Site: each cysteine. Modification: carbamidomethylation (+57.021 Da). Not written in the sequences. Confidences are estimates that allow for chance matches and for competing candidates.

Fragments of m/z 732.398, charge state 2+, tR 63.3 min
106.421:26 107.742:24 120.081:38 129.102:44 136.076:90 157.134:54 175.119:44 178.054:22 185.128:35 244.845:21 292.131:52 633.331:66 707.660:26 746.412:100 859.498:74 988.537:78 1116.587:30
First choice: AIYQEIISNAVSR
Probability correct: 99%
Protein's organism: Aspergillus brasiliensis
Order taken from the database: A1-I2, S8-S12
Explained peaks: 136.08 imm Y, 157.13 a2, 175.12 y1, 185.13 b2, 633.33 y6, 746.41 y7, 859.50 y8, 988.54 y9, 1116.59 y10

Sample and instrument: Sample species: Aspergillus brasiliensis CBS 101740. Recorded for this sample: strain: CBS 101740; material: conidia; treatment: untreated control; dose: 0 J/cm2. Digestion of the proteins employed trypsin. Instrument = Q Exactive HF.